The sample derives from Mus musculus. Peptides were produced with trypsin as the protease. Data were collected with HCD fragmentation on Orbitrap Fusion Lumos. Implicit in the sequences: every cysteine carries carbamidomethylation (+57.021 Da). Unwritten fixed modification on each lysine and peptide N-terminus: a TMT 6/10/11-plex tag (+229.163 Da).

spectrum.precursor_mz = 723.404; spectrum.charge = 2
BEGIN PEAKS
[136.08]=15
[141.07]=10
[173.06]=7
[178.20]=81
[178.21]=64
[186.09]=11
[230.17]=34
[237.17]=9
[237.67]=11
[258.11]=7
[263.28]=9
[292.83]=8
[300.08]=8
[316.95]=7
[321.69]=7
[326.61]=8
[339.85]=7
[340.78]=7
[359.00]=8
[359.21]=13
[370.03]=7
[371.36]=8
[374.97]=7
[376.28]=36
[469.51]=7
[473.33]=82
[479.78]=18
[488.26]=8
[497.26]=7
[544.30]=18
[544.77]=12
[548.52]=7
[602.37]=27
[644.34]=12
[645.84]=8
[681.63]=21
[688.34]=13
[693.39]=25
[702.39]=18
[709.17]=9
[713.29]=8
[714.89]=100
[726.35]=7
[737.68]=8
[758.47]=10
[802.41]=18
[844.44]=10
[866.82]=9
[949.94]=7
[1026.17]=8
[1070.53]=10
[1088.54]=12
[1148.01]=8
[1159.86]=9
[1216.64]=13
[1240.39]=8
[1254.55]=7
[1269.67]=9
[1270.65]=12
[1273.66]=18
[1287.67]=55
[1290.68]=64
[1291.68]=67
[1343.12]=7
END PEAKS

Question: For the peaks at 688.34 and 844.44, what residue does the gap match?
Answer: The observed gap, 156.10, agrees with the residue mass of arginine (R), 156.10.

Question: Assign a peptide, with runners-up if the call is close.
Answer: EEAERPEK - probable

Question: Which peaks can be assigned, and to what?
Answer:
cleaved tag	230.17
b1	359.21
y1	376.28
y6^2	479.78
b2	488.26
y7^2	544.30
y3	602.37
b4	688.34
prec-NH3^2	714.89
y4	758.47
b5	844.44
b7	1070.53

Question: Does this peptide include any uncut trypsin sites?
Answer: Zero missed sites.

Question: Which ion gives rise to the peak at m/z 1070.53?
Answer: Ion: b7. m/z: 1070.53. Corresponds to the first 7 residues (EEAERPE), charge 1+.

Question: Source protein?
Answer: Glucosidase 2 subunit beta (Prkcsh, O08795), residues 181 to 188.